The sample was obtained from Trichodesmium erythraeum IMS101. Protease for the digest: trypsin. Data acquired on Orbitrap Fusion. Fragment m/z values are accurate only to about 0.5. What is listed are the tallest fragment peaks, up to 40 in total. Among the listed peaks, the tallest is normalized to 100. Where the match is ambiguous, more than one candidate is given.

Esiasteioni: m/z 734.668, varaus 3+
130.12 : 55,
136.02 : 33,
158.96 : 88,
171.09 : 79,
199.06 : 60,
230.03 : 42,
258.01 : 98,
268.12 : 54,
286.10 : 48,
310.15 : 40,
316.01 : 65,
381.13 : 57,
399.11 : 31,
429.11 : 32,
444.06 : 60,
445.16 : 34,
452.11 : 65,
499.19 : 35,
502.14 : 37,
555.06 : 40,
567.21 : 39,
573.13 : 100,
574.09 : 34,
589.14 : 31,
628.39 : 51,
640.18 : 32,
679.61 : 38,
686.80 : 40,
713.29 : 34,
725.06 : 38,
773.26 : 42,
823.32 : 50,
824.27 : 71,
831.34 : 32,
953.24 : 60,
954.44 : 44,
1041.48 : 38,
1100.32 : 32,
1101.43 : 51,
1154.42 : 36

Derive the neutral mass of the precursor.
2200.982 Da, found by subtracting 1.00728 from the m/z and multiplying the difference by 3.

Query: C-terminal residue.
Lysine, K.

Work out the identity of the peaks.
136.02 -> imm. Y, 158.96 -> imm. W, 171.09 -> a2, 199.06 -> b2, 258.01 -> a3, 268.12 -> b3-H2O, 286.10 -> b3, 310.15 -> y2, 381.13 -> y3, 399.11 -> b4-H2O, 452.11 -> y4, 567.21 -> y5, 824.27 -> y7, 953.24 -> y8, 954.44 -> y8 13C, 1100.32 -> y9

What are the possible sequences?
VVSMPC(cam)WELFEEQDAAYK - 0.99